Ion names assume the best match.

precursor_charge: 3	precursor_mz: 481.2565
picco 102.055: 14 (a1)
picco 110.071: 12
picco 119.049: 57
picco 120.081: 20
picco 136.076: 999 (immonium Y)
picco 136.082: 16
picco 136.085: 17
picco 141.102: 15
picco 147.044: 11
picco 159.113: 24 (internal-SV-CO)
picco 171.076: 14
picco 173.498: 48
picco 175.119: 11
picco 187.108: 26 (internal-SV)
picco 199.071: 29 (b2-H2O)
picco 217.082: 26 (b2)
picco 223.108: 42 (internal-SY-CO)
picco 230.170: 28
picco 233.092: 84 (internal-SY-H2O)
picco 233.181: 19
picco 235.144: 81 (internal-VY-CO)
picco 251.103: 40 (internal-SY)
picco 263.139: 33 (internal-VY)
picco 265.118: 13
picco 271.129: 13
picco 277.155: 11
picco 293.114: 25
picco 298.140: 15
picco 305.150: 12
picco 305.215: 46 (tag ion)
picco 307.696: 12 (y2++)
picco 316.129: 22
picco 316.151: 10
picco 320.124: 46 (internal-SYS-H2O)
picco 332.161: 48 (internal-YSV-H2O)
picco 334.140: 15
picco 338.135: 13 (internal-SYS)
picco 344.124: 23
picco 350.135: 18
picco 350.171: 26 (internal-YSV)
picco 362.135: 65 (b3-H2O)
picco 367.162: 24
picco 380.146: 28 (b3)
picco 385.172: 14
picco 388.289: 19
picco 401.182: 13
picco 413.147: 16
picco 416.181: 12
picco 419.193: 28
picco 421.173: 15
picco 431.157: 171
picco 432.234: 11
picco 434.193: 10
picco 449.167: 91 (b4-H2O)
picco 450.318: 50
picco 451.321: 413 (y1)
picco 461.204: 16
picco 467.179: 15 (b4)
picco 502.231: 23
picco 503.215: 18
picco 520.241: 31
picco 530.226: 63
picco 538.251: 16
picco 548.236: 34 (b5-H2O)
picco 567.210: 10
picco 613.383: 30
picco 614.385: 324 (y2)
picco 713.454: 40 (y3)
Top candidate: ESYSVYVYK(tmtpro) (99%)
Mods: a TMTpro tag on K9
Share of listed intensity explained: 72%
Bond coverage: 6 of 8
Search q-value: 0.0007
Observed mass: 1440.748 Da

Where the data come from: Origin (species): Mus musculus. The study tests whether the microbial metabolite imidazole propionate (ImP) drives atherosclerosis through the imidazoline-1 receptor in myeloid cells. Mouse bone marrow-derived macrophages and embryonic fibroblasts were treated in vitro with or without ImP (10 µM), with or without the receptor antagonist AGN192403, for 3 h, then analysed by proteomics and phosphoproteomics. Cleavage enzyme: trypsin. MS/MS on Orbitrap Fusion, fragmentation by HCD.